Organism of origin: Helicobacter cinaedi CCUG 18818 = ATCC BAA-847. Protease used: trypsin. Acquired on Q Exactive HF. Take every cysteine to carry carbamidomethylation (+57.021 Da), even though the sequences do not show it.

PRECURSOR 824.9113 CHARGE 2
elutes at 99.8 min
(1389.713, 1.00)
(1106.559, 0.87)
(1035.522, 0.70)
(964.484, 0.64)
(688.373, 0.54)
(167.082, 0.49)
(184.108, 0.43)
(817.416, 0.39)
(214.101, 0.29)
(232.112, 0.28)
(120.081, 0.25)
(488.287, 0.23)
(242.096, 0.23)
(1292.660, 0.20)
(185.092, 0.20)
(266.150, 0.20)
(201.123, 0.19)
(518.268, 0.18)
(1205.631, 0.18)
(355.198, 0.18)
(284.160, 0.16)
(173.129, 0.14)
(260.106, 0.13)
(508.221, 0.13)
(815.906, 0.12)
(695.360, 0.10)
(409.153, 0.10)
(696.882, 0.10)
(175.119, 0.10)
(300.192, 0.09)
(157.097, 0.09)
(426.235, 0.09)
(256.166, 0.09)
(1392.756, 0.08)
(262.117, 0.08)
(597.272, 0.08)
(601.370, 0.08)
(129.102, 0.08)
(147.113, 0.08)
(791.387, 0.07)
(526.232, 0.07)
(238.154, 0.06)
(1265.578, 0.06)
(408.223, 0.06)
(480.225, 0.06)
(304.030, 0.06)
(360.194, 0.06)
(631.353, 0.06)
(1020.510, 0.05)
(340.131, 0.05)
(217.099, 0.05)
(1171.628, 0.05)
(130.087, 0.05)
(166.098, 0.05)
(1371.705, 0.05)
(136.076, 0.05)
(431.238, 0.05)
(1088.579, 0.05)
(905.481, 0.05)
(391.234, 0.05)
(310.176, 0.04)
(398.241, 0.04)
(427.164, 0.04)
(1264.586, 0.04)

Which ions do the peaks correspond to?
{"175.119": "y1 +R", "431.238": "y3 +QQ", "518.268": "y4 +S", "631.353": "y5 +L", "688.373": "y6 +G", "817.416": "y7 +E", "964.484": "y8 +F", "1035.522": "y9 +A", "1106.559": "y10 +A", "1205.631": "y11 +V", "1292.660": "y12 +S", "1389.713": "y13 +P", "695.360": "y13²⁺", "260.106": "b2 +QM", "1371.705": "y13-H2O", "242.096": "b2-H2O", "340.131": "b3-NH3", "427.164": "b4-NH3", "526.232": "b5-NH3", "597.272": "b6-NH3", "232.112": "a2", "815.906": "parent-H2O²⁺", "157.097": "int. PS-CO", "167.082": "int. PS-H2O", "173.129": "int. LS-CO", "185.092": "int. PS", "201.123": "int. LS", "266.150": "int. PSV-H2O", "284.160": "int. PSV", "355.198": "int. PSVA", "426.235": "int. PSVAA", "120.081": "imm(F)"}

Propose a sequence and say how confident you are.
QMPSVAAFEGLSQQR
Assignment confidence: 99%
Alternatives: none found

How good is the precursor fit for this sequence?
A theoretical m/z of 824.9092 puts the error at +2.5 ppm.

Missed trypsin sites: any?
Missed sites: 0.